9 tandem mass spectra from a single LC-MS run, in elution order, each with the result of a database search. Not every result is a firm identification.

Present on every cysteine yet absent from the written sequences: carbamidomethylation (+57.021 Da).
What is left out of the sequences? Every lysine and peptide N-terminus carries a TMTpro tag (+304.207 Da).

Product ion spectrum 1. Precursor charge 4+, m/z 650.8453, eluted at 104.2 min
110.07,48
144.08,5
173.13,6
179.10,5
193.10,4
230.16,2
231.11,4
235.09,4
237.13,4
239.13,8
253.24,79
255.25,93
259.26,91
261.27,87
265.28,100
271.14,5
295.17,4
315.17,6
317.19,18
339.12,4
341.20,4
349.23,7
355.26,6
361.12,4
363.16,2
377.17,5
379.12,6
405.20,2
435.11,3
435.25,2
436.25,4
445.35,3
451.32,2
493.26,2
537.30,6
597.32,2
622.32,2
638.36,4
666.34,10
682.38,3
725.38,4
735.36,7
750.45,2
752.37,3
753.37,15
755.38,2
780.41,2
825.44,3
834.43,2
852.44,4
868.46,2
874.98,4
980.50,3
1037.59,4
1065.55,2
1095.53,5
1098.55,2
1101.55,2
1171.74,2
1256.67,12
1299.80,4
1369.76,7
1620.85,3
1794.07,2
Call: TMTDQAFVTLTTNDAYAK as its M+1 isotope - toss-up
Observed mass: 2599.352 Da (M+1 peak)
Peaks accounted for: 753.37 = b4; 735.36 = b4-H2O; 537.30 = b2; 436.25 = y5 2+; 725.38 = a4; 638.36 = b3; 451.32 = y1; 493.26 = y6 2+

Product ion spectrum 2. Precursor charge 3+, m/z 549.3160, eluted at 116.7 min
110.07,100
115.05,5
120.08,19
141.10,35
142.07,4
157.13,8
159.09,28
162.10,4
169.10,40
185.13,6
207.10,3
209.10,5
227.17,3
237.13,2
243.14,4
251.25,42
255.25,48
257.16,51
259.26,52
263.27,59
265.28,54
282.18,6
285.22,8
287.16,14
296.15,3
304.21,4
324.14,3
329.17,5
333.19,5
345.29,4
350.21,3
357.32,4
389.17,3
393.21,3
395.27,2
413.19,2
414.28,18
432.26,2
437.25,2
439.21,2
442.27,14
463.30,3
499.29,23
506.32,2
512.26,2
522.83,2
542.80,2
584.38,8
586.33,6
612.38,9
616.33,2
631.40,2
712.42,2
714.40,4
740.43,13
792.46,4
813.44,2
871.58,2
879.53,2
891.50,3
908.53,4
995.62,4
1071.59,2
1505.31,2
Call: HGLQPALLVHWA - toss-up
Observed mass: 1644.926 Da
Peaks accounted for: 110.07 = imm. H; 159.09 = imm. W; 499.29 = b2; 414.28 = a1; 442.27 = b1; 740.43 = b4; 612.38 = b3; 584.38 = a3; 282.18 = PAL internal; 908.53 = b6; 463.30 = LLVH internal; 891.50 = b6-NH3; 413.19 = y3; 631.40 = PALLVH internal; 512.26 = y4

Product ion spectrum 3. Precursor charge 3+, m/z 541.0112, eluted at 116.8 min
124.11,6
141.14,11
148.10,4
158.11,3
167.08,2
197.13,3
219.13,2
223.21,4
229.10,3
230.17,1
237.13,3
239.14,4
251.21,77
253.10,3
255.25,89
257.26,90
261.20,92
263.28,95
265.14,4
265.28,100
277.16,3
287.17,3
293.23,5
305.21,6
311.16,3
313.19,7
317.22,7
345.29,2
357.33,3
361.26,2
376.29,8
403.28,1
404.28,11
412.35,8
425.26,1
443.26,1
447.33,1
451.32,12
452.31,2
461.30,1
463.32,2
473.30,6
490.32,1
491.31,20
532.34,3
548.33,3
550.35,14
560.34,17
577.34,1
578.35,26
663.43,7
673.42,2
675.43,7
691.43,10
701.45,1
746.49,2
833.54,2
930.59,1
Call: VSSLPSVT[Dehydrated]LK - toss-up or VSSLPS[Dehydrated]VTLK - long shot
Observed mass: 1620.012 Da
Peaks accounted for (best match): 578.35 = b3; 491.31 = b2; 560.34 = b3-H2O; 550.35 = a3; 451.32 = y1; 404.28 = b1; 691.43 = b4; 376.29 = a1; 663.43 = a4; 305.21 = whole tag; 473.30 = b2-H2O; 673.42 = b4-H2O; 463.32 = a2; 833.54 = y5; 930.59 = y6

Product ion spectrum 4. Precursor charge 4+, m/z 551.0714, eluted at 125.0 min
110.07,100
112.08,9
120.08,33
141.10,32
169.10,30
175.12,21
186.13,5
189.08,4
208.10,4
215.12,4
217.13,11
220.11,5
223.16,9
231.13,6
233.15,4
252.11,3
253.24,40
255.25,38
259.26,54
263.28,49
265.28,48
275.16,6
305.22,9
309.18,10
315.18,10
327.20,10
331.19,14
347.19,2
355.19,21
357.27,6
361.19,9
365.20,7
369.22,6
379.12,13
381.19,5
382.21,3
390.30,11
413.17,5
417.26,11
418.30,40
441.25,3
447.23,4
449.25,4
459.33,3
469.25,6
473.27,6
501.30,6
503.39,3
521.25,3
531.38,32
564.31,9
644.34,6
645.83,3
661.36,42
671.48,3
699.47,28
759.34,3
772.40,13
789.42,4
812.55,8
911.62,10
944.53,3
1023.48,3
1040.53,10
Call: LLPAIVHINHQPFLER - very likely
Error: -10.9 ppm
Explained intensity: 43%
Observed mass: 2200.256 Da
Peaks accounted for: 110.07 = imm. H; 661.36 = y5; 418.30 = b1; 120.08 = imm. F; 531.38 = b2; 699.47 = b4; 175.12 = y1; 331.19 = y5 2+; 772.40 = y6-NH3; 390.30 = a1; 1040.53 = y8; 911.62 = b6; 564.31 = y4; 812.55 = b5; 365.20 = HIN internal; 644.34 = y5-NH3; 789.42 = y6; 671.48 = a4; 645.83 = y10 2+; 503.39 = a2

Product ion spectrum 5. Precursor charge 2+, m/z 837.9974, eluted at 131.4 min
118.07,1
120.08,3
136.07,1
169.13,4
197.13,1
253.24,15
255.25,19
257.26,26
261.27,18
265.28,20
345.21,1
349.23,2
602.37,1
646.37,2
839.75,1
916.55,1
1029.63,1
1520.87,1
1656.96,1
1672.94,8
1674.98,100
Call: PVTLNSIPVFQR - toss-up
Observed mass: 1673.980 Da
Peaks accounted for: 1674.98 = precursor; 120.08 = imm. F; 646.37 = y5; 1029.63 = b7; 916.55 = b6

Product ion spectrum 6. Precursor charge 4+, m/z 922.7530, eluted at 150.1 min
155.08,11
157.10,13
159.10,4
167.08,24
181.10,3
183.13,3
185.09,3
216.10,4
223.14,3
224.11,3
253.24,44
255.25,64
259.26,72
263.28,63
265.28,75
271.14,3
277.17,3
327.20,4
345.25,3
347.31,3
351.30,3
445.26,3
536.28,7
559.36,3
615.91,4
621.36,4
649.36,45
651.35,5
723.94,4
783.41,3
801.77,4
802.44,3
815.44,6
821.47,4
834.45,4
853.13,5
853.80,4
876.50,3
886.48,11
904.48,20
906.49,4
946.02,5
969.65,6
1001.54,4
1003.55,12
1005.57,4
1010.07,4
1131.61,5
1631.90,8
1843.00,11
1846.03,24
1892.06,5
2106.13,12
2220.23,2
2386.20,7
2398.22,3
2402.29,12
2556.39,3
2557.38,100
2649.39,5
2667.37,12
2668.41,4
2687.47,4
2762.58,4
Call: ACLPSAVQPGPSLSQEEWESLFSKK - near certain
Error: +0.8 ppm
Explained intensity: 32%
Observed mass: 3686.983 Da
Peaks accounted for: 2557.38 = y17; 649.36 = b3; 904.48 = b6; 1003.55 = b7; 2106.13 = y12; 886.48 = b6-H2O; 536.28 = b2; 815.44 = b5-H2O; 946.02 = y10 2+; 853.13 = y17 3+; 1131.61 = b8; 621.36 = a3; 723.94 = y7 2+; 801.77 = y15 3+; 615.91 = y5 2+; 2668.41 = y18-NH3; 1001.54 = y11-NH3 2+; 559.36 = y4 2+

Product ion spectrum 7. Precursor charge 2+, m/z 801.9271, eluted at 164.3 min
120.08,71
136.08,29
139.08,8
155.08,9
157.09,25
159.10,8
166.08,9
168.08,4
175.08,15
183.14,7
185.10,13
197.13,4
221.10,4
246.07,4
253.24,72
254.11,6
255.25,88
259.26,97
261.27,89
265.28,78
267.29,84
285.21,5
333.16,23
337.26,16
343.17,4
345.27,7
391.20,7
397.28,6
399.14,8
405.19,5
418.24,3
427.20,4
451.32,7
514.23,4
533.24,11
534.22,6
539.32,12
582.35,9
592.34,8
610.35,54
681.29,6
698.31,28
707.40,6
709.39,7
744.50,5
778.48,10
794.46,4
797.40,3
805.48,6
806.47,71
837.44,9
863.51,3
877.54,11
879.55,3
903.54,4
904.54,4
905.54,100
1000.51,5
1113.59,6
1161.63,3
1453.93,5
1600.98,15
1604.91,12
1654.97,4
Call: FSAPVVPSSFNF - near certain
Error: -1.1 ppm
Explained intensity: 33%
Observed mass: 1601.840 Da
Peaks accounted for: 905.54 = b6; 120.08 = imm. F; 806.47 = b5; 610.35 = b3; 698.31 = y6; 539.32 = b2; 877.54 = a6; 533.24 = PSSFN internal; 778.48 = a5; 582.35 = a3; 166.08 = y1; 592.34 = b3-H2O; 681.29 = y6-NH3; 707.40 = b4; 514.23 = y4; 427.20 = y3; 797.40 = y7

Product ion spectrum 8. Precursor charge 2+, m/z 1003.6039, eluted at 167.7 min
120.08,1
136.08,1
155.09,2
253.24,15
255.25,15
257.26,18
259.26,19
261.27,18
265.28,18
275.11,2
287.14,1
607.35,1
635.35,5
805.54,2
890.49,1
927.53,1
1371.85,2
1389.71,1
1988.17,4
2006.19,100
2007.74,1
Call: CGIPENLIGALLK - toss-up
Observed mass: 2005.193 Da
Peaks accounted for: 2006.19 = precursor; 635.35 = b3; 1371.85 = y10; 805.54 = y5; 607.35 = a3

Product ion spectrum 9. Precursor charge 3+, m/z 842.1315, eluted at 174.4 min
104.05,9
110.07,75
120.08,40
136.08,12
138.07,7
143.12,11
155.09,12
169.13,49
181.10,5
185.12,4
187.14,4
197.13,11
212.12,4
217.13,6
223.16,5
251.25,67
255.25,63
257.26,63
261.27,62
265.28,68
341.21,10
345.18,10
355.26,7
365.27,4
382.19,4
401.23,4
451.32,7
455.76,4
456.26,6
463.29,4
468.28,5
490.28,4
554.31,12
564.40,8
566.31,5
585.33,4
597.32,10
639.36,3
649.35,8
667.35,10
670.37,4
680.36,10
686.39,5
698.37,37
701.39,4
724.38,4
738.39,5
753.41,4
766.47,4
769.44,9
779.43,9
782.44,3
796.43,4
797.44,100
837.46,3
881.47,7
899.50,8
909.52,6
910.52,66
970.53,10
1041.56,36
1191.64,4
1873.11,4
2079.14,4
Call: YETVIMPVFGIATPFHIATI - very likely
Error: -1.8 ppm
Explained intensity: 48%
Observed mass: 2523.373 Da
Peaks accounted for: 797.44 = b4; 110.07 = imm. H; 910.52 = b5; 169.13 = PV-CO internal; 120.08 = imm. F; 698.37 = b3; 1041.56 = b6; 197.13 = PV internal; 970.53 = y9; 680.36 = b3-H2O; 597.32 = b2; 667.35 = PFHIAT internal; 779.43 = b4-H2O; 769.44 = a4; 104.05 = imm. M; 899.50 = y8; 468.28 = b1; 566.31 = PFHIA internal; 701.39 = y6; 382.19 = PFH internal; 670.37 = a3

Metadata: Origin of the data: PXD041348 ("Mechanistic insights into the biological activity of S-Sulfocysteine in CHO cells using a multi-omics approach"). The sample was obtained from Cricetulus griseus. Sample conditions: run type: fraction series; strain: CHO-K1 GS; material: cells; extract: tryptic peptides, high pH reversed-phase fraction; fraction: fraction 4. Digestion of the proteins employed trypsin. The instrument used was timsTOF Pro.